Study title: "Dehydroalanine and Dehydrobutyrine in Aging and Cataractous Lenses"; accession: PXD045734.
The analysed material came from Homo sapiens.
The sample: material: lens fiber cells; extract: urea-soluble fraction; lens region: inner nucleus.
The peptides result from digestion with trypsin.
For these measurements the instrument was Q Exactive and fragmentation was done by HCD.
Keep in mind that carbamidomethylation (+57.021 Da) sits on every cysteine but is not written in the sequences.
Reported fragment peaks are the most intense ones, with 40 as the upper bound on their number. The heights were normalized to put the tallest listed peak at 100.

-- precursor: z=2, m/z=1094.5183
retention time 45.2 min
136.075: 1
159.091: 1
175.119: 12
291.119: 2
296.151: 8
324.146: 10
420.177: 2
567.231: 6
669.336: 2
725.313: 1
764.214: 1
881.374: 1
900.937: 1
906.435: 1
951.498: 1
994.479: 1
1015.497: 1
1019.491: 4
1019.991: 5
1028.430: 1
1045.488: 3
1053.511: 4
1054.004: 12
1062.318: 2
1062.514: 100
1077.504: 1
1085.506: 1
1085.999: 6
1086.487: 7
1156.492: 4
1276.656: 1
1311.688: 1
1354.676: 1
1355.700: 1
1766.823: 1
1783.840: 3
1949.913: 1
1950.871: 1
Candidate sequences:
1) HWNEWGAFQPQM[Oxidation]Q[Deamidated]SLRR (possible)
2) HWNEWGAFQPQ[Deamidated]M[Oxidation]QSLRR (possible)
Fragment ions, taking the likeliest candidate:
m/z 159.091: W immonium
m/z 175.119: y1
m/z 296.151: a2
m/z 324.146: b2
m/z 420.177: b3-H2O
m/z 567.231: b4
m/z 881.374: b7
m/z 1015.497: y8-NH3
m/z 1028.430: b8
m/z 1062.514: p-CH4SO++
m/z 1085.506: p-H2O++
m/z 1085.999: p-NH3++
m/z 1156.492: b9
m/z 1949.913: b16-CH4SO